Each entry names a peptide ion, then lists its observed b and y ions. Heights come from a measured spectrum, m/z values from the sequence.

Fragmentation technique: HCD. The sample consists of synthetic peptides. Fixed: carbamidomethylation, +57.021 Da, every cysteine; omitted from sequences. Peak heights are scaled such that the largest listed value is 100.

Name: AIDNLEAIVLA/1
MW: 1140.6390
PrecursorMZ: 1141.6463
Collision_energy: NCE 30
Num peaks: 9
185.13 13 b2
300.16 10 b3
302.21 5 y3
414.20 42 b4
527.28 50 b5
656.33 61 b6
727.36 100 b7
840.45 41 b8
939.51 17 b9

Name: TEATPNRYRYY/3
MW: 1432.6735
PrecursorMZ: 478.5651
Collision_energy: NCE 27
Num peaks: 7
182.08 3 y1
231.10 14 b2
302.13 1 b3
516.26 11 y7++
566.78 11 y8++
602.30 100 y9++
666.82 25 y10++

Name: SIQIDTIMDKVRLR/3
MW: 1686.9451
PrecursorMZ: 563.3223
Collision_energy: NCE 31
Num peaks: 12
175.12 7 y1
201.12 21 b2
329.18 16 b3
336.24 9 y5++
393.75 1 y6++
442.27 1 b4
459.27 6 y7++
515.81 5 y8++
566.34 22 y9++
623.85 53 y10++
680.39 69 y11++
744.42 100 y12++

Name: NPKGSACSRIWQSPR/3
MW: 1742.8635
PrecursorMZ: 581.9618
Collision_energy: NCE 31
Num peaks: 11
175.12 3 y1
212.10 3 b2
278.15 5 b6++
340.20 3 b3
595.30 3 y9++
630.82 4 y10++
673.34 1 y5
674.33 10 y11++
702.84 100 y12++
766.89 21 y13++
815.42 5 y14++

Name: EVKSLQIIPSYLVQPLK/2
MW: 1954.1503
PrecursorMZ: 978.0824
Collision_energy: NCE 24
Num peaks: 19
229.12 5 b2
357.21 3 b3
357.25 28 y3
444.25 10 b4
456.28 3 b8++
485.31 5 y4
557.33 17 b5
685.39 14 b6
798.47 28 b7
864.03 22 y15++
911.56 57 b8
913.56 14 y16++
1044.61 100 y9
1157.69 43 y10
1270.78 26 y11
1398.84 21 y12
1470.86 3 b13
1511.92 3 y13
1598.95 14 y14

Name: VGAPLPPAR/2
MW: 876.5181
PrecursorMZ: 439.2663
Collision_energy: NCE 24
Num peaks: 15
157.10 21 b2
175.12 1 y1
220.63 21 y4++
228.13 17 b3
277.18 2 y5++
325.19 3 b4
325.70 100 y6++
343.21 4 y3
361.22 16 y7++
438.27 8 b5
440.26 99 y4
553.35 11 y5
650.40 64 y6
721.44 4 y7
778.46 17 y8

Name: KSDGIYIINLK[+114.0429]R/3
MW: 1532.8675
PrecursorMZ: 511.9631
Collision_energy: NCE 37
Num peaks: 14
175.12 20 y1
216.13 1 b2
331.16 4 b3
388.18 3 b4
417.26 26 y2
501.27 29 b5
530.34 31 y3
644.38 100 y4
664.33 53 b6
757.47 45 y5
777.41 29 b7
870.55 7 y6
890.50 3 b8
1004.54 1 b9

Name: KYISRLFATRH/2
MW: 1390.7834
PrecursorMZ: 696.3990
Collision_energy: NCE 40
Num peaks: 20
156.08 100 y1
292.17 16 b2
312.18 4 y2
405.25 12 b3
413.23 3 y3
450.76 1 y7++
484.26 5 y4
492.28 3 b4
494.28 13 y8++
540.81 2 b9++
550.82 1 y9++
618.86 31 b10++
631.33 12 y5
632.35 7 y10++
648.38 14 b5
744.42 13 y6
761.47 3 b6
908.54 5 b7
979.57 5 b8
1080.62 7 b9

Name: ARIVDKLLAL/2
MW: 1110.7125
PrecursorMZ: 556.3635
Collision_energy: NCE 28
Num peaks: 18
132.10 12 y1
203.14 25 y2
228.15 9 b2
316.22 11 y3
341.23 3 b3
398.76 43 b7++
429.31 3 y4
440.30 17 b4
455.30 100 b8++
490.82 65 b9++
555.32 35 b5
557.40 7 y5
683.42 41 b6
771.50 3 y7
796.50 55 b7
884.58 3 y8
909.59 28 b8
980.63 3 b9

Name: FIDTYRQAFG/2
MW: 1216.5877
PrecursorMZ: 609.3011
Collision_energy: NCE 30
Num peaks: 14
223.11 14 y2
261.16 19 b2
376.19 7 b3
422.20 1 y4
462.73 4 b7++
498.25 2 b8++
578.30 6 y5
741.37 11 y6
796.40 4 b6
842.42 22 y7
924.46 4 b7
957.44 100 y8
995.49 18 b8
1070.53 7 y9

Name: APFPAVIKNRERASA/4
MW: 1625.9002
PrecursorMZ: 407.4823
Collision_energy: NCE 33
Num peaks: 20
169.10 15 b2
316.17 3 b3
348.87 3 y9+++
381.89 1 y10+++
402.21 5 y7++
404.23 3 y4
405.57 1 y11+++
413.22 12 b4
437.92 66 y12+++
466.26 37 y8++
484.26 1 b5
484.28 1 b13+++
486.94 5 y13+++
513.29 1 b14+++
522.80 46 y9++
572.33 40 y10++
607.85 68 y11++
612.35 2 b11++
656.38 100 y12++
729.91 8 y13++

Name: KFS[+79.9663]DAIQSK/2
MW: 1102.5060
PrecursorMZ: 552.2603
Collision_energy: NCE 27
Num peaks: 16
147.11 29 y1
234.14 100 y2
276.17 62 b2
362.20 54 y3
443.17 5 b3
475.29 18 y4
488.21 5 y8++
546.32 60 y5
558.20 26 b4
629.23 17 b5
661.35 55 y6
742.32 43 b6
828.35 43 y7
870.38 35 b7
957.41 9 b8
975.42 40 y8

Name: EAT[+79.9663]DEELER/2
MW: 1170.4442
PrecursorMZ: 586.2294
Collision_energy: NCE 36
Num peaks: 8
175.12 56 y1
201.09 10 b2
304.16 48 y2
382.10 1 b3
417.25 77 y3
546.29 100 y4
675.33 96 y5
790.36 64 y6

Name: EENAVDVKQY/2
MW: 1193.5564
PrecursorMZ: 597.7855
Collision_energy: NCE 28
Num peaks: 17
182.08 27 y1
259.09 31 b2
310.14 27 y2
373.14 22 b3
438.23 68 y3
444.17 27 b4
537.30 36 y4
543.24 6 b5
652.33 100 y5
658.27 9 b6
751.40 61 y6
757.34 6 b7
822.44 21 y7
885.43 1 b8
936.48 35 y8
1013.49 9 b9
1065.52 1 y9